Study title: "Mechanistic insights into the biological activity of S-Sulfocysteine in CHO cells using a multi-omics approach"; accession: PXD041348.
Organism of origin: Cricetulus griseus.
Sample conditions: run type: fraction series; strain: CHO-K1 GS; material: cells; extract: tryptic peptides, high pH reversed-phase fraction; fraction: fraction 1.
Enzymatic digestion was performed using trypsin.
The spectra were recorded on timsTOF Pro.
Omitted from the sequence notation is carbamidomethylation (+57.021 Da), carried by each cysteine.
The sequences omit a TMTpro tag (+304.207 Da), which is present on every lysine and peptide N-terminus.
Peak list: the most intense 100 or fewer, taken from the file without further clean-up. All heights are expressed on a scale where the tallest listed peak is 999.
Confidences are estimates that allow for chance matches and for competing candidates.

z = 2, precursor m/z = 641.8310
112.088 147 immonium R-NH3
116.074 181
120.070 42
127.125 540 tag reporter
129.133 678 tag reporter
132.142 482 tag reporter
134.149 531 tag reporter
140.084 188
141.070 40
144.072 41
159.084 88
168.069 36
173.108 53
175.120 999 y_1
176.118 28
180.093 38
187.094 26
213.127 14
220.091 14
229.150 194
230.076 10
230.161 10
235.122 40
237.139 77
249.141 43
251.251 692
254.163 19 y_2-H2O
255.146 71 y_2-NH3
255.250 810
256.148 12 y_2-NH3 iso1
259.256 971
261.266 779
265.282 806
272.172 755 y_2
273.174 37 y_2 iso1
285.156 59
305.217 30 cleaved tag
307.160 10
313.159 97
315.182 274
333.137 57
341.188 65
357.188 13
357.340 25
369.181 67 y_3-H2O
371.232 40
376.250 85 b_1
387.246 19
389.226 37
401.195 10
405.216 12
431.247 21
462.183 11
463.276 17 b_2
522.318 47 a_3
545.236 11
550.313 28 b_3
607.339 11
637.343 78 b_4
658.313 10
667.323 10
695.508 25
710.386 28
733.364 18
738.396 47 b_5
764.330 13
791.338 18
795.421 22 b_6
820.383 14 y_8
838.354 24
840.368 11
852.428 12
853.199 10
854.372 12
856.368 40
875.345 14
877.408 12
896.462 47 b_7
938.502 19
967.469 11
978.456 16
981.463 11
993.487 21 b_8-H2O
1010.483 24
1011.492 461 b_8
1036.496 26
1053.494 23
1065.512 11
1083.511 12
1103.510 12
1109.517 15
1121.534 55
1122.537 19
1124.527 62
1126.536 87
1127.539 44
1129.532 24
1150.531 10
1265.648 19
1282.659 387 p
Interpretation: ASSSTGTDPR
Confidence: 0.99
Modifications: only the fixed ones; Mass error: -0.9 ppm; Explained intensity: 45%; Bond coverage: 9 of 9